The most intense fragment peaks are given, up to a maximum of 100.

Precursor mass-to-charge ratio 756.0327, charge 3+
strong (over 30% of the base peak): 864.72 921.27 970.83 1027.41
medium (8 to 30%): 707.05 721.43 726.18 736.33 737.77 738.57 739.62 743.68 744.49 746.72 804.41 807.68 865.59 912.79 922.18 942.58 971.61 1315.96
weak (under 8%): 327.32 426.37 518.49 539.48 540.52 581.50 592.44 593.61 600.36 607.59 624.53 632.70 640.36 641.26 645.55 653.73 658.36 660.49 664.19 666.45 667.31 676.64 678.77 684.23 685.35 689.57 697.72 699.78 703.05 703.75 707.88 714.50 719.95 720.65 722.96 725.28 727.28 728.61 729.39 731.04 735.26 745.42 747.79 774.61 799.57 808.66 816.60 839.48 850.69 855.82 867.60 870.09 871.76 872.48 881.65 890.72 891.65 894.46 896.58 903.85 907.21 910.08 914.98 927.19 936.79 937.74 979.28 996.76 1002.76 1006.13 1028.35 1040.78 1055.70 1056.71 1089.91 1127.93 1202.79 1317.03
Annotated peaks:
921.27	y15(2+) or b16(2+)
970.83	y16(2+)
864.72	y14(2+)
1027.41	y17(2+)
726.18	y12(2+)
807.68	y13(2+)
804.41	y6
816.60	b7
539.48	b5
426.37	b4
540.52	b5 13C
Plausible peptides:
* VNIVINYDM[+15.9949]PESADTYLHR (0.90)
Modified residues: oxidation on M9
Theoretical neutral mass: 2265.0736 Da
Bond coverage: 7 of 18
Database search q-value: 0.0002
Order not fixed by the main ion series: V1-N2, D8-A13, D14-R19

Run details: Material from Selaginella moellendorffii was analysed. Sample details: run type: fraction series; material: green tissue; extract: native protein extract, size exclusion chromatography; fraction: SEC fraction 03. Protease used: trypsin. Acquired on Orbitrap Fusion Lumos. Low-resolution MS/MS; allow 0.5 m/z on fragment masses.